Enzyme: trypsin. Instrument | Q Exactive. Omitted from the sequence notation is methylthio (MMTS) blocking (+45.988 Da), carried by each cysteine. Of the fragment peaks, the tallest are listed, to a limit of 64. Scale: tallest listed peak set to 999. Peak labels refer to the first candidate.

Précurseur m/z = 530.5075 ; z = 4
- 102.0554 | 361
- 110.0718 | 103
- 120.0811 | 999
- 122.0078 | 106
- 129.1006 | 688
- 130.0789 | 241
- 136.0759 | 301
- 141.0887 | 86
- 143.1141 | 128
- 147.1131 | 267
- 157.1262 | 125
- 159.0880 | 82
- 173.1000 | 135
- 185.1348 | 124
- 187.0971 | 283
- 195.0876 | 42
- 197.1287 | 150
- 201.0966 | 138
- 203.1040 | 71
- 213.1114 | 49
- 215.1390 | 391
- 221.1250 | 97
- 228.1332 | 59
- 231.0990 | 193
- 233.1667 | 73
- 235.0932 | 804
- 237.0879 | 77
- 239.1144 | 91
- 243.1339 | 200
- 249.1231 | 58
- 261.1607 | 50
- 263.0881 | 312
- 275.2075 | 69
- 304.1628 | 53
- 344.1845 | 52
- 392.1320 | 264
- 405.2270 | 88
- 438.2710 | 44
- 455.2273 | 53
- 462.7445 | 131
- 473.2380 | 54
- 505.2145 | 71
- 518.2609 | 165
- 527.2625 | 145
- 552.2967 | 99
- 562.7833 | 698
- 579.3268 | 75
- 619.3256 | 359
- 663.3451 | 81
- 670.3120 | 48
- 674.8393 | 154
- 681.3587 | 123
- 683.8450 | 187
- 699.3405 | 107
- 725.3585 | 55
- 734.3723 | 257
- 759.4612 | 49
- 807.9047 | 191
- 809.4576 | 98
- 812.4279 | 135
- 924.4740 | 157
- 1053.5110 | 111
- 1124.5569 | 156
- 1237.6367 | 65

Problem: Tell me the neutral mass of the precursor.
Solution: 2118.001 Da, from (m/z − 1.00728) × 4.

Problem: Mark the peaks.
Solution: 147.1131 is y1; 275.2075 is y2; 438.2710 is y3; 681.3587 is y5; 809.4576 is y6; 405.2270 is y6^2; 924.4740 is y7; 462.7445 is y7^2; 1053.5110 is y8; 527.2625 is y8^2; 1124.5569 is y9; 562.7833 is y9^2; 1237.6367 is y10; 619.3256 is y10^2; 683.8450 is y11^2; 734.3723 is y12^2; 807.9047 is y13^2; 263.0881 is b2; 392.1320 is b3; 505.2145 is b4; 129.1006 is y1-18; 663.3451 is y5-18; 518.2609 is y8-18^2; 674.8393 is y11-18^2; 725.3585 is y12-18^2; 122.0078 is a1; 235.0932 is a2; 203.1040 is internal TE-28; 215.1390 is internal LE-28; 231.0990 is internal TE; 233.1667 is internal LF-28; 243.1339 is internal LE; 249.1231 is internal FT; 261.1607 is internal LF; 344.1845 is internal TEL; 102.0554 is immonium E; 120.0811 is immonium F; 136.0759 is immonium Y

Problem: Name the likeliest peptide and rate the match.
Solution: CLELFTELAEDKENYKK (prob. 99%)

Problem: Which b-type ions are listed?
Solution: b2, b3 and b4.

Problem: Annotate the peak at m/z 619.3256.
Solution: m/z 619.3256 is y10^2: the last 10 residues (LAEDKENYKK), charge 2+.

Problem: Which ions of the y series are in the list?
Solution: y1, y2, y3, y5, y6, y7, y8, y9, y10, y11, y12 and y13.

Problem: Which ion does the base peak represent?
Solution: Assignment for m/z 120.0811: immonium F, i.e. the immonium ion of phenylalanine.